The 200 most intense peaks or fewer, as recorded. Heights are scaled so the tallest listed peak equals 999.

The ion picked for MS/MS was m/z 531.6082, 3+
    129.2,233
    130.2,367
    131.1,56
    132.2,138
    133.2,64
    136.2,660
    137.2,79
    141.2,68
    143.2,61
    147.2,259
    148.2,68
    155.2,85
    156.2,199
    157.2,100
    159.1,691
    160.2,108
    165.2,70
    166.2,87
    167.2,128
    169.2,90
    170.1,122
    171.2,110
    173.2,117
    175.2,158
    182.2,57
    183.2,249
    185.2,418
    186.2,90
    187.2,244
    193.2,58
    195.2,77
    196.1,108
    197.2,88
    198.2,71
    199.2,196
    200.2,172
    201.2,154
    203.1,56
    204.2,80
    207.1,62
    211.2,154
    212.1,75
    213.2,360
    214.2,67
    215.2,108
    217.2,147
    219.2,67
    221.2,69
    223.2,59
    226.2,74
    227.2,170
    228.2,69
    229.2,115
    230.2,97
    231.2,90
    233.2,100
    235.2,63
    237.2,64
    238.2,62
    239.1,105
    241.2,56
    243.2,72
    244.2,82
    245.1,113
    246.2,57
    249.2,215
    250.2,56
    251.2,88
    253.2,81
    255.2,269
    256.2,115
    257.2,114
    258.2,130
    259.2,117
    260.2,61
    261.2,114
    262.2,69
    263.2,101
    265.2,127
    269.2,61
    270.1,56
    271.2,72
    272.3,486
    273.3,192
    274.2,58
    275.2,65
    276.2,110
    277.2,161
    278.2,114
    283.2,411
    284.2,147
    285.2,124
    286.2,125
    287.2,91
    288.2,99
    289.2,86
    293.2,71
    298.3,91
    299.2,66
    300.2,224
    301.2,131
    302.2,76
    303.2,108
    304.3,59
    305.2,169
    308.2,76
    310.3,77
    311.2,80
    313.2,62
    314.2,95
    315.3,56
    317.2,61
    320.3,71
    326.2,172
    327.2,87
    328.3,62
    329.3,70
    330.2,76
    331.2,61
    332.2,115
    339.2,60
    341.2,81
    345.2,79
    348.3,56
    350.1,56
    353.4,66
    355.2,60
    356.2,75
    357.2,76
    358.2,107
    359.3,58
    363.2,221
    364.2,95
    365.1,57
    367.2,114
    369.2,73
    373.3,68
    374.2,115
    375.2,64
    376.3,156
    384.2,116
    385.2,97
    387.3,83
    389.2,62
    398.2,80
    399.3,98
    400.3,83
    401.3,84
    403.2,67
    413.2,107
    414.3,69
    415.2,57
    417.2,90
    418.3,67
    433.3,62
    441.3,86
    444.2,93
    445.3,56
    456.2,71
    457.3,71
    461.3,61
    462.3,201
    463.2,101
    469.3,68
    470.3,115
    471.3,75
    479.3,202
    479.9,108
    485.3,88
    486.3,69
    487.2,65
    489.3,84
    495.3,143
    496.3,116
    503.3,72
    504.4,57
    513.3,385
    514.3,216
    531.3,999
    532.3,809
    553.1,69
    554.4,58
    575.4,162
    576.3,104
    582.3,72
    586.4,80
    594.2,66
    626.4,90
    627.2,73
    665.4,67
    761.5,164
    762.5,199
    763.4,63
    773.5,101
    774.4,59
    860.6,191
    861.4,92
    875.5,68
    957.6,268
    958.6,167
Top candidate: DPIYFPSFIHTQK (confidence 99%)
Modifications: none
Matched intensity: 15%
Taxon: Apis mellifera
Neutral mass: 1591.803 Da
Order taken from the database: D1-P2
Fragment matches: 147.2 (y1) | 275.2 (y2) | 376.3 (y3) | 513.3 (y4) | 626.4 (y5) | 773.5 (y6) | 860.6 (y7) | 957.6 (y8) | 213.2 (b2) | 326.2 (b3) | 489.3 (b4) | 129.2 (y1-18) | 185.2 (a2) | 136.2 (immonium Y) | 774.4 (y6 isotope) | 861.4 (y7 isotope) | 958.6 (y8 isotope)

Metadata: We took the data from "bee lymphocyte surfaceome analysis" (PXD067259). This one is from Apis mellifera. Sample conditions: material: hemocytes; extract: cell-surface tryptic shaving peptides. Peptides were generated by digestion with trypsin. Run on Orbitrap Exploris 240, fragmented with HCD. The fragment scans are low resolution (about ±0.5 m/z).